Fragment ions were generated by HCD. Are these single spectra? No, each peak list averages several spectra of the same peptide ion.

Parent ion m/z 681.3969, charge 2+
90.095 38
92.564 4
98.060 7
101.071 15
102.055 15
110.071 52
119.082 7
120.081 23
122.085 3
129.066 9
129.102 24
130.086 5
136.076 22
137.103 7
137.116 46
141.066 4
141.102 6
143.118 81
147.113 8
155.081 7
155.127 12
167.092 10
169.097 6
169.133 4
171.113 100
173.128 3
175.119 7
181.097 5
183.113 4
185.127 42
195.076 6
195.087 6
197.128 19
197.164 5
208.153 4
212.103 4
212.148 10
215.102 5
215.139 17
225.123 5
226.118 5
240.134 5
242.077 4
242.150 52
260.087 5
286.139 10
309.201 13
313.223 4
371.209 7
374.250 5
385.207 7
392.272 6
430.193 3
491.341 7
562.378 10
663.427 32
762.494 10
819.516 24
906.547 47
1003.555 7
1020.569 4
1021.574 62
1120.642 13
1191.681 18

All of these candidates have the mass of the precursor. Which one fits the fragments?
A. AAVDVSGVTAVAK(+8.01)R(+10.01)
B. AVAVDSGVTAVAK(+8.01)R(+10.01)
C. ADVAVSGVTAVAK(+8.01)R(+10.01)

Option B: AVAVDSGVTAVAK(+8.01)R(+10.01).

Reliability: 0.99
Ions assigned: y1 = 185.127, y3 = 392.272, y4 = 491.341, y5 = 562.378, y6 = 663.427, y7 = 762.494, y8 = 819.516, y9 = 906.547, y10 = 1021.574, y11 = 1120.642, y12 = 1191.681, b2 = 171.113, b3 = 242.150, y10-H2O = 1003.555, a2 = 143.118, internal AK(+8.01) = 208.153, internal VD = 215.102, internal DSG-H2O = 242.077, internal DSG = 260.087, internal AVD = 286.139, internal VAVD = 385.207